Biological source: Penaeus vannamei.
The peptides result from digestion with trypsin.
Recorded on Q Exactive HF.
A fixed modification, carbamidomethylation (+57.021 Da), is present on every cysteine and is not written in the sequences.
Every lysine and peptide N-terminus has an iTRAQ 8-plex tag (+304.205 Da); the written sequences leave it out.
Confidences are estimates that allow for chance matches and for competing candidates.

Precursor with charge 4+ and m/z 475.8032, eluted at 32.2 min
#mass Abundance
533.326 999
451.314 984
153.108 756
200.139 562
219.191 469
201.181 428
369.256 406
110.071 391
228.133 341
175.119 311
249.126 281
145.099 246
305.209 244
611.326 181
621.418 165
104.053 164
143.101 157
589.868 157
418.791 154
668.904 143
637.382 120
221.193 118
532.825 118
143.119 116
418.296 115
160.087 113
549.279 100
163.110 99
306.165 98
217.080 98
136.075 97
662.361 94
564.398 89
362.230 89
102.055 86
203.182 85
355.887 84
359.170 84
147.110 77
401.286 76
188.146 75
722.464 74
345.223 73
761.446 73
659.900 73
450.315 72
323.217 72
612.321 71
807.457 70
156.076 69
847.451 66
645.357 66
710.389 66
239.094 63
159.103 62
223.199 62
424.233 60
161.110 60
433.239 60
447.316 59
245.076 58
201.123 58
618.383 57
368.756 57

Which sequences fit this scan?
KVNDLTGIK (0.99)

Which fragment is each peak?
| m/z | ion |
|---|---|
| 305.209 | tag ion |
| 369.256 | b1++ |
| 418.791 | b2++ |
| 451.314 | y1 |
| 533.326 | b4++ |
| 564.398 | y2 |
| 589.868 | b5++ |
| 621.418 | y3 |
| 659.900 | b7-H2O++ |
| 668.904 | b7++ |
| 722.464 | y4 |

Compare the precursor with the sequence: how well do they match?
m/z (calc) = 475.8053; error = -4.4 ppm.

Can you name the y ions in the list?
y1, y2, y3 and y4.